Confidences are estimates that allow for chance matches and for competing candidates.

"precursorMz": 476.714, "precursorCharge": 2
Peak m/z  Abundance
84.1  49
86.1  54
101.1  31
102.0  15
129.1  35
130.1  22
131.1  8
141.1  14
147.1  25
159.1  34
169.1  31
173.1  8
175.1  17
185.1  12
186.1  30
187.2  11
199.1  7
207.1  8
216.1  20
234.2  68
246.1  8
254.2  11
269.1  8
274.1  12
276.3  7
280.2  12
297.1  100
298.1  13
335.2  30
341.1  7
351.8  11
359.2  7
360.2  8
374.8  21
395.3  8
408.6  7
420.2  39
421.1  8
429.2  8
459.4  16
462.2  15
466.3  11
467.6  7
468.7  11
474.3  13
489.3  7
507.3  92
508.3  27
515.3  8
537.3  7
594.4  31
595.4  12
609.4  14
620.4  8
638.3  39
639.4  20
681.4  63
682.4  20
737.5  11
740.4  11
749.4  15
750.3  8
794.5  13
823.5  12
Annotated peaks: y(1)-H2O+ at 129.1, y(1)+ at 147.1, b(2)-H2O+ at 169.1, y(2)+ at 234.2, y(4)++ at 254.2, b(3)-H2O+ at 297.1, y(3)+ at 420.2, y(3)+ isotope at 421.1, b(4)-NH3+ at 429.2, y(4)-H2O+ at 489.3, y(4)+ at 507.3, y(4)+ isotope at 508.3, b(5)-H2O+ at 515.3, y(5)+ at 638.3, y(5)+ isotope at 639.4, y(6)-NH3+ at 749.4, y(6)-NH3+ isotope at 750.3, y(7)+ at 823.5
Leading candidate: EGQMSWSK
How sure: 99%
Other candidates: nothing close
Modifications: none
Formula: C40H61N11O14S
Monoisotopic mass: 951.4120 Da
Bonds covered: 6 of 7
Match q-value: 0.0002
Neutral mass: 951.413 Da
Order not shown by the fragments: G2-Q3

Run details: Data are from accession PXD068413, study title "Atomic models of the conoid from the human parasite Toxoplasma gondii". Organism(s): Toxoplasma gondii. Proteolysis: trypsin. MS/MS acquired on Orbitrap Eclipse. MS2 resolution: low (0.5 m/z tolerance).